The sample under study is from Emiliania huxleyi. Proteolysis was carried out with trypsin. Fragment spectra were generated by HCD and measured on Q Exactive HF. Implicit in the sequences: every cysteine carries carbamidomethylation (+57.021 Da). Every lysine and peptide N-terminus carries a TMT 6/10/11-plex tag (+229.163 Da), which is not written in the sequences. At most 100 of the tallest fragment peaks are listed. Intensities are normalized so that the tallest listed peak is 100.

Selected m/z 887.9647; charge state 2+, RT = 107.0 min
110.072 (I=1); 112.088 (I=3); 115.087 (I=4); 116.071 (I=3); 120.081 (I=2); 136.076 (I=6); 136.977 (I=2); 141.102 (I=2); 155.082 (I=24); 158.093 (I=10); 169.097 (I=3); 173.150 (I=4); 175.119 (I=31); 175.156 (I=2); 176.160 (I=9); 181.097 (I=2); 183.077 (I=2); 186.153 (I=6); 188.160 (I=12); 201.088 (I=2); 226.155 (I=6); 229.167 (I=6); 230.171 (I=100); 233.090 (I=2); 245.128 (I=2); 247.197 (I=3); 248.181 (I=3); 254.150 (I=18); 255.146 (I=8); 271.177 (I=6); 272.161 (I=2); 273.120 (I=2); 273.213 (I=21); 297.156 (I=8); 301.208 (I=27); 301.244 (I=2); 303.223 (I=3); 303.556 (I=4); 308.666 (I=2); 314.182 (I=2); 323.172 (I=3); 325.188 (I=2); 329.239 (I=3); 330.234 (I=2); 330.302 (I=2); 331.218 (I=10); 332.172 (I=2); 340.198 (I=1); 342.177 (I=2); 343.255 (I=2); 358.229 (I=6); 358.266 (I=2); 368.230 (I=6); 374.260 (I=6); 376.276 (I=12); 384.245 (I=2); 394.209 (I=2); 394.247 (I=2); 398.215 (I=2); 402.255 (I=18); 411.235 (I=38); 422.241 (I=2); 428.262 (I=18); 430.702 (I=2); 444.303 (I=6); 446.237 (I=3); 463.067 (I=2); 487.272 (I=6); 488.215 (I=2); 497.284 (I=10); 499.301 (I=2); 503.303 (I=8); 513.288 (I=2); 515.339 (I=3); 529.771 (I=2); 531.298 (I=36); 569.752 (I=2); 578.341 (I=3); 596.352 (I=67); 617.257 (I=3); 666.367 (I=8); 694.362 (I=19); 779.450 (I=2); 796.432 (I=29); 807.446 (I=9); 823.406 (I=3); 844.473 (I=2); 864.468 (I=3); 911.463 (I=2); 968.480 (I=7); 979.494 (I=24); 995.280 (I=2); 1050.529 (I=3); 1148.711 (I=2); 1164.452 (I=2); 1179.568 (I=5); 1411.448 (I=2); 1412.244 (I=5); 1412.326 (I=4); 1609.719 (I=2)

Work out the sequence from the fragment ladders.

For the precursor at m/z 887.9647 in charge state 2+, the neutral mass is 1773.915 Da.

We read the y series from the C-terminus, starting from water plus a proton (19.018):
y1 175.119: +156.101 = R
y ion 428.262: +253.143 = possibly P + R (order not shown)
y ion 499.301: +71.039 = A
y ion 596.352: +97.051 = P
y ion 796.432: +200.080 = possibly A + E (order not shown)
y ion 911.463: +115.031 = D
y ion 968.480: +57.017 = G
Difference between MH+ and the last y ion: 806.44 = a gap (residues unknown)

b series, N-terminal residue first, counted from a proton (1.007):
b1 301.208: +300.201 = A with the terminal +229.16
b2 402.255: +101.047 = T
b3 531.298: +129.043 = E
b4 694.362: +163.064 = Y
b5 807.446: +113.084 = L/I
b6 864.468: +57.022 = G
b7 979.494: +115.026 = D
b8 1050.529: +71.035 = A
b9 1179.568: +129.039 = E

Sequence with mass gaps: ATEYLGDAEPA[253.143]R. L is written for L/I.

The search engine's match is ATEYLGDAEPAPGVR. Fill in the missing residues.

253.143 = PGV (calculated 253.143)
The peptide's calculated mass is 1773.910 Da.

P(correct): 0.99
Peak identities:
- y1, 175.119
- y4, 428.262
- y5, 499.301
- y6, 596.352
- y8, 796.432
- y9, 911.463
- y10, 968.480
- b1, 301.208
- b2, 402.255
- b3, 531.298
- b4, 694.362
- b5, 807.446
- b6, 864.468
- b7, 979.494
- b8, 1050.529
- b9, 1179.568
- y1-NH3, 158.093
- y3-NH3, 314.182
- y4-NH3, 411.235
- b2-H2O, 384.245
- b3-H2O, 513.288
- a1, 273.213
- a2, 374.260
- a3, 503.303
- a4, 666.367
- a5, 779.450
- int. PA-CO, 141.102
- int. PG, 155.082
- int. PA, 169.097
- int. AE-H2O, 183.077
- int. AE, 201.088
- int. PGV, 254.150
- int. PAPG, 323.172
- int. APGV, 325.188
- int. PAPGV, 422.241
- Imm-R-NH3, 112.088
- Imm-Y, 136.076
- cleaved tag, 230.171